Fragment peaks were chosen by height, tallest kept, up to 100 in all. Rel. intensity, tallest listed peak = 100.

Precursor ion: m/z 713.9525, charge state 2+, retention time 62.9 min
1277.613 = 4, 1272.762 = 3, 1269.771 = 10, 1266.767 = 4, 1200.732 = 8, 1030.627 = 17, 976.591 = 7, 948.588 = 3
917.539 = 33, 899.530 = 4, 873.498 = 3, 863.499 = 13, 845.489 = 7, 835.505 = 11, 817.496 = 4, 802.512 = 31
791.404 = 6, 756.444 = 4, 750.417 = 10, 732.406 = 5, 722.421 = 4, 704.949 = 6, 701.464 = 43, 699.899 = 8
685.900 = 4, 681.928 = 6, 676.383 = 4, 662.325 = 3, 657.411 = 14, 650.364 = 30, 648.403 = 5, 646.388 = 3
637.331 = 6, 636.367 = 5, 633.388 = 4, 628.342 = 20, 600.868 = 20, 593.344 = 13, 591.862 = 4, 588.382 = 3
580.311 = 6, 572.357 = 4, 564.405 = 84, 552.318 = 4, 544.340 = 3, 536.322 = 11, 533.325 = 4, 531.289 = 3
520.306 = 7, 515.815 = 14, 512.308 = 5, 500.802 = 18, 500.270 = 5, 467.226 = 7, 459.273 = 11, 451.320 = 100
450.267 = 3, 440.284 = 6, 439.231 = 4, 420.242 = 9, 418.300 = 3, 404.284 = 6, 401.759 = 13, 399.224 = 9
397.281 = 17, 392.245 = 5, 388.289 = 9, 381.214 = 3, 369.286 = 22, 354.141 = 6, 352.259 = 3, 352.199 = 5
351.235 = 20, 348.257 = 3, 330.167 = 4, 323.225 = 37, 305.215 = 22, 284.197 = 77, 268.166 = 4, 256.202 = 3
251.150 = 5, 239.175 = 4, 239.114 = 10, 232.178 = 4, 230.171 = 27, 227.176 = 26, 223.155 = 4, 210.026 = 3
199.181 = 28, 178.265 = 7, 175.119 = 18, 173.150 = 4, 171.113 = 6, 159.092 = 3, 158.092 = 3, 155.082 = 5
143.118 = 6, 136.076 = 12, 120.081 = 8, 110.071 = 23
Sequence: ILGLLDTHLK[TMTpro] (confidence 99%)
Chemical formula: C60[13C]7H116N14[15N]2O17; Calculated mass: 1425.8880 Da; Precursor mass error: +1.7 ppm; Bond coverage: 9 of 9; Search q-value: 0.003; Protein: Elongation factor 1-gamma (Eef1g, Q9D8N0); Residues the ladder does not order: none
Peaks accounted for: y1 = 451.320 | y2 = 564.405 | b3 = 284.197 | y3 = 701.464 | y5 = 917.539 | y4 = 802.512 | a2 = 199.181 | b2 = 227.176 | imm(H) = 110.071 | a4 = 369.286 | intact tag = 305.215 | y8++ = 600.868 | b4 = 397.281 | y6 = 1030.627 | y9++ = 657.411 | y6++ = 515.815 | b8 = 863.499 | y5++ = 459.273 | a8 = 835.505 | int(TH) = 239.114 | int(GLLD) = 399.224 | y8 = 1200.732 | int(LDTH) = 467.226 | b9 = 976.591 | b8-H2O = 845.489 | int(LG) = 171.113 | int(LG-CO) = 143.118 | int(DTH) = 354.141 | precursor-H2O++ = 704.949 | int(THL) = 352.199 | int(HL) = 251.150 | y9-H2O++ = 648.403 | y8-H2O++ = 591.862 | int(LDT) = 330.167 | y7++ = 572.357 | int(HL-CO) = 223.155 | y5-H2O = 899.530 | y5-H2O++ = 450.267 | a9 = 948.588 | a3 = 256.202

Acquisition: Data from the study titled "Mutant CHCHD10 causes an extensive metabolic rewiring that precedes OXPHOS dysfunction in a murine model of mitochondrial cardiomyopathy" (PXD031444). Taxonomy: Mus musculus. Recorded for this sample: material: heart. Digestion enzyme: trypsin. Run on Orbitrap Fusion Lumos, fragmented with HCD.